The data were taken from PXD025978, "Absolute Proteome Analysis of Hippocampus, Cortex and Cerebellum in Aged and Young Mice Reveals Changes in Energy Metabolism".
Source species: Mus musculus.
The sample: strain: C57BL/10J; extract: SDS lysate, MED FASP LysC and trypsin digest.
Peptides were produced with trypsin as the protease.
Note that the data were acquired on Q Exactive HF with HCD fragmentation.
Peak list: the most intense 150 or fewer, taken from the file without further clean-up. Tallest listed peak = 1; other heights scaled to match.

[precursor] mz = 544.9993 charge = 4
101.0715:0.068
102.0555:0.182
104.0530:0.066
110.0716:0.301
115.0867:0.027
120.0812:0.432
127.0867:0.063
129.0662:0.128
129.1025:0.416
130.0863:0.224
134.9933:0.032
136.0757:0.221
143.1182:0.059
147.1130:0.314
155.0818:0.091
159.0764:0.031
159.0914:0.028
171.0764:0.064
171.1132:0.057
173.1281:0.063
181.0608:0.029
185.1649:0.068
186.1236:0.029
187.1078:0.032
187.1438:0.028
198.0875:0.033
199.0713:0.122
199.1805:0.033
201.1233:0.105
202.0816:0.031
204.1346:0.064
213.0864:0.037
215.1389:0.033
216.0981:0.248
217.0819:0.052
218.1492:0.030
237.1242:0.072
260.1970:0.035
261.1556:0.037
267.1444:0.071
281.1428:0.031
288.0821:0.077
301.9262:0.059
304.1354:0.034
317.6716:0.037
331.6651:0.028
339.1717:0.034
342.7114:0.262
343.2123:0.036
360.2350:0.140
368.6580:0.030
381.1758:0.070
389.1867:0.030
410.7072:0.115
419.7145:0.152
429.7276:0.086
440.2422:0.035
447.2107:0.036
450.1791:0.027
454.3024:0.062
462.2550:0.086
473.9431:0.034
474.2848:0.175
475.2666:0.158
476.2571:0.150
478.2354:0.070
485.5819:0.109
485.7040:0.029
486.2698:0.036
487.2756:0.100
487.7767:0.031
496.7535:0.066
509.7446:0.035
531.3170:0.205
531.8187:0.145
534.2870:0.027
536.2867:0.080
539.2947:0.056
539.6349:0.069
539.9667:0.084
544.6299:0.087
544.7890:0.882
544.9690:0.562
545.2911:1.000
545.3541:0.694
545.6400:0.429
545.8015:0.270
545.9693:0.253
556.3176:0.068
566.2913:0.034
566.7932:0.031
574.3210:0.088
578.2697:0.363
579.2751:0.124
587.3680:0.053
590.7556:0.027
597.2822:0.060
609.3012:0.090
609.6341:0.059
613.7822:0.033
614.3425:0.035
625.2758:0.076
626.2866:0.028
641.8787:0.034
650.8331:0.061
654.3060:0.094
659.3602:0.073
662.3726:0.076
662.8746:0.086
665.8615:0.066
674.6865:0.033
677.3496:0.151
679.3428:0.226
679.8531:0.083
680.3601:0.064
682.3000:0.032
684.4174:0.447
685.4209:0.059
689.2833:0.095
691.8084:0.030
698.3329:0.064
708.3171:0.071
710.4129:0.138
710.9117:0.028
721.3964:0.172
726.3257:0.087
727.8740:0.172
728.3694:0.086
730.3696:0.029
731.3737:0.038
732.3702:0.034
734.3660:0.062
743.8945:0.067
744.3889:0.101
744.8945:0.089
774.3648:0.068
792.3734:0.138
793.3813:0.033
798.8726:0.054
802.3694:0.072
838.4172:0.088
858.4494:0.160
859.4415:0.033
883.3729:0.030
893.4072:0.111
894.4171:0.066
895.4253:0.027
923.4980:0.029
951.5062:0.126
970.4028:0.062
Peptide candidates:
* TNSPAWHDEFVTDVCN[+0.9840]GRK (0.95)
Error: +1.7 ppm | Source protein: Protein kinase C epsilon type (Prkce, P16054) | Location: 60-78 | Order not shown by the fragments: T1-N2, S3-F10, G17-R18
Labelled peaks: immonium E (102.0555); immonium H (110.0716); immonium F (120.0812); y1-H2O (129.1025); y1-NH3 (130.0863); y1 (147.1130); y4+++ (159.0914); b2-H2O (198.0875); b2-NH3 (199.0713); b2 (216.0981); y6++ (339.1717); y3 (360.2350); y8++ (447.2107); y4 (475.2666); y9++ (496.7535); y5 (578.2697); y5 13C (579.2751); y6 (677.3496); parent+++ (726.3257); y7-H2O (774.3648); y7 (792.3734); y7 13C (793.3813); y8 (893.4072); y8 13C (894.4171); y8 13C2 (895.4253)